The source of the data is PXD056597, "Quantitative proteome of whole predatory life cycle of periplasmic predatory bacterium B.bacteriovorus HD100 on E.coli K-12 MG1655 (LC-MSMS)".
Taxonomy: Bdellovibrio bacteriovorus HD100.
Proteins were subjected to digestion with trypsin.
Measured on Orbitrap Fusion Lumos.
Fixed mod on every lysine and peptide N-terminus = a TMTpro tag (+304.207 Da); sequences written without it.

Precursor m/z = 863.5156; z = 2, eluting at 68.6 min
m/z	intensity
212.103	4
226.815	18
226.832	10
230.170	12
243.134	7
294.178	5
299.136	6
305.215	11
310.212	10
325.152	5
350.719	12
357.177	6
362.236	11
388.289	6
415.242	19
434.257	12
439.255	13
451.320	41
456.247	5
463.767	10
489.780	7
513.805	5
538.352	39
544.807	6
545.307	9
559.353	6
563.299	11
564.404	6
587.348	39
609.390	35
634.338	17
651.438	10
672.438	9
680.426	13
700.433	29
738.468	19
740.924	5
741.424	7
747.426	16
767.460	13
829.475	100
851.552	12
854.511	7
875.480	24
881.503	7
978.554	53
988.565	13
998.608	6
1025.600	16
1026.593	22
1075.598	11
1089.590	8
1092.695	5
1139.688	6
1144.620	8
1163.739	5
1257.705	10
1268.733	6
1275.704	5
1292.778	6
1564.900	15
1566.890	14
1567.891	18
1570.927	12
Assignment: EEALQLSSIK, 99%
Modified residues: only the fixed ones
Formula: C64[13C]14H134N14[15N]4O24
Monoisotopic mass: 1725.0169 Da
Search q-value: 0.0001
Protein match: histidine kinase (Bd3779, Q6MGY7)
Protein positions: 215-224
Species: Bdellovibrio bacteriovorus
Residues whose order the peaks leave open: none
Matched peaks:
212.103	4	unknown
226.815	18	unknown
226.832	10	unknown
230.170	12	unknown
243.134	7	unknown
294.178	5	unknown
299.136	6	unknown
305.215	11	whole tag
310.212	10	unknown
325.152	5	unknown
350.719	12	unknown
357.177	6	unknown
362.236	11	unknown
388.289	6	unknown
415.242	19	unknown
434.257	12	b1
439.255	13	unknown
451.320	41	y1
456.247	5	unknown
463.767	10	unknown
489.780	7	unknown
513.805	5	unknown
538.352	39	unknown
544.807	6	unknown
545.307	9	unknown
559.353	6	unknown
563.299	11	b2
564.404	6	y2
587.348	39	unknown
609.390	35	unknown
634.338	17	b3
651.438	10	y3
672.438	9	unknown
680.426	13	unknown
700.433	29	unknown
738.468	19	y4
740.924	5	unknown
741.424	7	unknown
747.426	16	b4
767.460	13	unknown
829.475	100	unknown
851.552	12	y5
854.511	7	prec-18(2+)
875.480	24	b5
881.503	7	unknown
978.554	53	unknown
988.565	13	b6
998.608	6	unknown
1025.600	16	unknown
1026.593	22	unknown
1075.598	11	b7
1089.590	8	unknown
1092.695	5	y7
1139.688	6	unknown
1144.620	8	b8-18
1163.739	5	y8
1257.705	10	b9-18
1268.733	6	unknown
1275.704	5	b9
1292.778	6	y9
1564.900	15	unknown
1566.890	14	unknown
1567.891	18	unknown
1570.927	12	unknown
Likely interfering peptide: GPQIEPVLENVQPNSAASK/3 at m/z 862.82, with 538.352 y2, 587.348 b3, 609.390 y3, 680.426 y4, 700.433 b4, 767.460 y5, 829.475 b5, 881.503 y6, 978.554 y7, 1025.600 b7